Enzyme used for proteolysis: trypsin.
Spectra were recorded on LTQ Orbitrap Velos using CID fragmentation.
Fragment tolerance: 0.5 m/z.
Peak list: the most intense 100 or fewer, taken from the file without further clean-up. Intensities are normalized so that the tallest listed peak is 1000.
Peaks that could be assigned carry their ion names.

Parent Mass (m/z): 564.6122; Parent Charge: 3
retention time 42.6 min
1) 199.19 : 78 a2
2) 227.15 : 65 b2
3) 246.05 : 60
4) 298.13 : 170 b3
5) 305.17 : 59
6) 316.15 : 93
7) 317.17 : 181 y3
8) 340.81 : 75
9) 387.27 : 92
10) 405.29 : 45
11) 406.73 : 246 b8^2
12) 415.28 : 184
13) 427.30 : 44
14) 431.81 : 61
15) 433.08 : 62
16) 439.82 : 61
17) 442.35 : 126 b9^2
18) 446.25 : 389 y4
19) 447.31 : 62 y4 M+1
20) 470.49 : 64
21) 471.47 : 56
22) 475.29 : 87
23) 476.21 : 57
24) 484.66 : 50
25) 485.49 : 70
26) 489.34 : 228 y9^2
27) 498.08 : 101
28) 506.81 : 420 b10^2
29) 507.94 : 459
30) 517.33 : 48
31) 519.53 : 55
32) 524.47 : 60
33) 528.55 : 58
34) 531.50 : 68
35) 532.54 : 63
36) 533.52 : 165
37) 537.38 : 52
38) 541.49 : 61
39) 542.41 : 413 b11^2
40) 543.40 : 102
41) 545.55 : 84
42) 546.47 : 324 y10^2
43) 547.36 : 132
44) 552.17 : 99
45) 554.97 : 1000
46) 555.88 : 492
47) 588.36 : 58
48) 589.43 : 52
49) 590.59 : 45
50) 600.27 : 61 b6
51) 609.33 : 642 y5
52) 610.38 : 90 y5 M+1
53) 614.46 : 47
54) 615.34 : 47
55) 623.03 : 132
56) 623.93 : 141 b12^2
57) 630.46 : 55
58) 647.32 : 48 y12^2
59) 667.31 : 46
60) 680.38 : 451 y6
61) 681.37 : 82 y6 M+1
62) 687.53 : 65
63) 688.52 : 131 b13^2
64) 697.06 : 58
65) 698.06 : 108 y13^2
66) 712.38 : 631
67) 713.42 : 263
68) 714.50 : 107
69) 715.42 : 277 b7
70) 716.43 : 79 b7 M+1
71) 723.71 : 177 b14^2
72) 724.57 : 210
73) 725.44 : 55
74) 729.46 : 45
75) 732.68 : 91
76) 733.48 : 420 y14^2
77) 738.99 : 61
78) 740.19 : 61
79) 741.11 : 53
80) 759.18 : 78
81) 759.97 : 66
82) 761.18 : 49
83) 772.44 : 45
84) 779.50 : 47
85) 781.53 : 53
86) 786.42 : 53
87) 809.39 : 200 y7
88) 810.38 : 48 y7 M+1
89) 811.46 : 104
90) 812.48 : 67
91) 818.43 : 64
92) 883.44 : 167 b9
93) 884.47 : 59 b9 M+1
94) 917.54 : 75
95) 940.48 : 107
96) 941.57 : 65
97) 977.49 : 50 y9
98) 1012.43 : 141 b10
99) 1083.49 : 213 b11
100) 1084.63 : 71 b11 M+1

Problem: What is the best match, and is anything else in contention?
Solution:
1. IIATSNDPAEAYEAAR	0.99

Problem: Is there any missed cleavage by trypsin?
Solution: Zero missed sites.

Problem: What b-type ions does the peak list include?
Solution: b2, b3, b6, b7, b8, b9, b10, b11, b12, b13 and b14.

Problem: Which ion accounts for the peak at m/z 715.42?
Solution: m/z 715.42, ion b7, the first 7 residues (IIATSND), charge 1+.

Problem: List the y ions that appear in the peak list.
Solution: y3, y4, y5, y6, y7, y9, y10, y12, y13 and y14.